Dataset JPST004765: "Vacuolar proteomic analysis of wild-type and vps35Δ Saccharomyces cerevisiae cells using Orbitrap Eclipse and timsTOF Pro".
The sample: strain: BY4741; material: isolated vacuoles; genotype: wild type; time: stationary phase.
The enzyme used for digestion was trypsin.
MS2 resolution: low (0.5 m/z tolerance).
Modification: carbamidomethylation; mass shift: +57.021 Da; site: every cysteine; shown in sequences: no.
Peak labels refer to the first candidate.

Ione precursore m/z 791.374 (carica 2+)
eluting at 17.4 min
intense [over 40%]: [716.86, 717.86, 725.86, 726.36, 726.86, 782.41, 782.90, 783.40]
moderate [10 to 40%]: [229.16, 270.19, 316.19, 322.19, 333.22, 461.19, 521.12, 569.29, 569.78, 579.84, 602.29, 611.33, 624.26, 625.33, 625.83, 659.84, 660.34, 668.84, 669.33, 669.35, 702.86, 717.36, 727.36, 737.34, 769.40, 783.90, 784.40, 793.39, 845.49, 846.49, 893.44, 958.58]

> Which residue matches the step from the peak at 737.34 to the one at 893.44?
Difference 156.10, in line with arginine (R) (residue mass 156.10).

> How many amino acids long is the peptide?
Residues: 13.

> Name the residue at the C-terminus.
L/I, leucine or isoleucine.

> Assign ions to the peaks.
[(725.86, "b12^2"), (782.41, "precursor-H2O^2"), (958.58, "y8"), (737.34, "b6"), (845.49, "y7"), (333.22, "y3"), (893.44, "b7"), (624.26, "b5"), (316.19, "y3-NH3"), (229.16, "y2-NH3")]

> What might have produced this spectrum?
YSDEELRQDISNL - confident

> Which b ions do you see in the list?
b5, b6, b7 and b12.

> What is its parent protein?
V-type proton ATPase subunit H (VMA13, P41807), residues 330 to 342.

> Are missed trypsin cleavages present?
missed=1; after R7.